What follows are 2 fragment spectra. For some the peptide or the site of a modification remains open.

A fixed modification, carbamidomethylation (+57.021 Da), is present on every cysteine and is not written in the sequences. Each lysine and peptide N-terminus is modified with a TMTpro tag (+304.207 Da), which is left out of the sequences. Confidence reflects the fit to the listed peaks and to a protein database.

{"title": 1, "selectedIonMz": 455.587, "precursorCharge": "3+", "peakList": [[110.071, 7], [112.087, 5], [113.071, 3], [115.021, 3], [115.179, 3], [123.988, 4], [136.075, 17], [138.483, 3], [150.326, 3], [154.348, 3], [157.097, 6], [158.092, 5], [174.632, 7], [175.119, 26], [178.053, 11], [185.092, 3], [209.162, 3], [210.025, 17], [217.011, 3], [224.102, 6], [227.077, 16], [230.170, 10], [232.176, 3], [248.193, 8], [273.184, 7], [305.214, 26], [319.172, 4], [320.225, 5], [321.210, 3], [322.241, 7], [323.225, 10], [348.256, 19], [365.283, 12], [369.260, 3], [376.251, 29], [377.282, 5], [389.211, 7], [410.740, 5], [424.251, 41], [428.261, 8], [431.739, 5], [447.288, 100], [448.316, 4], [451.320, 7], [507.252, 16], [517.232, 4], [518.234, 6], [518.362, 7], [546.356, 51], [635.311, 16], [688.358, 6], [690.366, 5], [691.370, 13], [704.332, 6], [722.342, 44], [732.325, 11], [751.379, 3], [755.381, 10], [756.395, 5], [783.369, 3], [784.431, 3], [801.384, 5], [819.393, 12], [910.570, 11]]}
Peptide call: AAVPSGASTGSR
Est. probability: 0.99
Modified residues: only the fixed ones
Neutral mass: 1363.739 Da
Fragment ions: {"447.288": "b2", "546.356": "b3", "722.342": "y8", "376.251": "b1", "305.214": "cleaved tag", "175.119": "y1", "348.256": "a1", "635.311": "y7", "507.252": "y5", "819.393": "y9", "518.362": "a3", "157.097": "int. PS-CO", "704.332": "y8-H2O", "112.087": "immonium R-NH3", "158.092": "y1-NH3", "801.384": "y9-H2O", "319.172": "y3", "185.092": "int. PS"}

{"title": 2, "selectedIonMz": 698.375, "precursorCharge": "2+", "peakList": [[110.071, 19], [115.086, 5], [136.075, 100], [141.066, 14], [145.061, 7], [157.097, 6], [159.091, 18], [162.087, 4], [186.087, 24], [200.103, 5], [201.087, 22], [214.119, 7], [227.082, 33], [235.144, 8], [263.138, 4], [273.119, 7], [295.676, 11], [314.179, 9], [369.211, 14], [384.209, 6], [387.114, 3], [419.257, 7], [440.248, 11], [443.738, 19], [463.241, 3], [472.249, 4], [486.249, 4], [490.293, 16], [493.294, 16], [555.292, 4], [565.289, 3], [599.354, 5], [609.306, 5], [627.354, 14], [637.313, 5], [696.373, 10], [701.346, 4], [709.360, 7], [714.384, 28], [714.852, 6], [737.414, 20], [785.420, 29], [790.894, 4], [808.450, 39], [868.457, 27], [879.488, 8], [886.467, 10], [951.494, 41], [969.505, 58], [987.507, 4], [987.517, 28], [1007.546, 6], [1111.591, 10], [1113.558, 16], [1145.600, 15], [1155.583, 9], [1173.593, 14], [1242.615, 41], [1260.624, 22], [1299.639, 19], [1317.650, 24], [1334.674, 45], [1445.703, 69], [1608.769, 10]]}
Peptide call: STPFAAQVAAE
Est. probability: 0.70
Neutral mass: 1394.735 Da
Fragment ions: {"808.450": "b5", "201.087": "y2-H2O", "737.414": "b4", "493.294": "b2", "879.488": "b6", "1007.546": "b7"}

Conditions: Enzyme: trypsin. Acquisition instrument: Orbitrap Exploris 480. Peaks come from MaxQuant's processed lists, in which most multiply charged fragments are given as 1+.